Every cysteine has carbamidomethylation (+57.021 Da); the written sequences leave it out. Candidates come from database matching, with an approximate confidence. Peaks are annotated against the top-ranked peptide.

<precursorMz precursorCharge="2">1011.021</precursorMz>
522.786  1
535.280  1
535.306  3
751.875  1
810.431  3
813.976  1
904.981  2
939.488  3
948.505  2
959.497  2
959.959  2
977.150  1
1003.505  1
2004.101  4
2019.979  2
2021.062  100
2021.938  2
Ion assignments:
535.280 y5
535.306 b5
810.431 b7
959.497 y9-H2O
Top candidate: HIQGVQFHPESIITTEGK (confidence 60%)

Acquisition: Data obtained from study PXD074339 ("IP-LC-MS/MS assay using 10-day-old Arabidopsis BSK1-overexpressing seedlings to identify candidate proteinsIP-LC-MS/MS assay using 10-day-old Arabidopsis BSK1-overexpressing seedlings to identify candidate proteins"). The sample was obtained from Arabidopsis thaliana. Experimental condition: material: seedlings; time: 10 days; extract: anti-GFP immunoprecipitation. Digestion enzyme: trypsin. Spectra from timsTOF Pro, fragmentation method CID.